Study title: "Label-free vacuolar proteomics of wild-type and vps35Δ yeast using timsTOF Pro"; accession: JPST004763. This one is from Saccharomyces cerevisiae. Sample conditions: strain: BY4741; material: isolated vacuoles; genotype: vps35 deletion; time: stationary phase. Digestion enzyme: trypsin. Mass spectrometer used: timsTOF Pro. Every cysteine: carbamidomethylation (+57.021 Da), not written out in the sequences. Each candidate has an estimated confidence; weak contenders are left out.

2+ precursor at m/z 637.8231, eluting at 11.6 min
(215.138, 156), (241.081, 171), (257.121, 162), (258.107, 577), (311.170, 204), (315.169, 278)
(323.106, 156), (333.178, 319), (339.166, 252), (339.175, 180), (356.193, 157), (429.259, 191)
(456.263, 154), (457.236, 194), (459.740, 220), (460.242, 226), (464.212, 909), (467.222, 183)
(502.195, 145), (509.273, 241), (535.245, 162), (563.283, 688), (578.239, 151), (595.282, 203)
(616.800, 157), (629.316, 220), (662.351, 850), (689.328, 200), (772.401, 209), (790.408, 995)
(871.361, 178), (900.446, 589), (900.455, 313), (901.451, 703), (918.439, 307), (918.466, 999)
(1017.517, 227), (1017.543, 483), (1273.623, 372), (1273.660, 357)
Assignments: b(2)-NH3 at 241.081; int QQ at 257.121; b(2) at 258.107; y(3)-H2O at 315.169; y(3) at 333.178; b(3)-H2O at 339.166; int QVQ at 356.193; y(8) 2+ at 459.740; y(8) 2+ isotope at 460.242; y(4) at 464.212; b(4)-H2O at 467.222; y(9) 2+ at 509.273; y(5) at 563.283; b(5)-H2O at 595.282; precursor-NH3 2+ at 629.316; y(6) at 662.351; y(7)-H2O at 772.401; y(7) at 790.408; y(8)-H2O at 900.455; y(8)-NH3 at 901.451; y(8) at 918.466; y(9) at 1017.543
Best candidate: EQVQQVVMEGK
Confidence: 0.99
Modifications: none; Theoretical neutral mass: 1273.6336 Da; Mass error: -1.6 ppm; Share of listed intensity explained: 70%; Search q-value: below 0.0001; Source protein: Chromatin-remodeling ATPase INO80 (INO80, P53115); Protein positions: 1440-1450; Protein's organism: Saccharomyces cerevisiae; Order not shown by the fragments: E1-Q2, E9-K11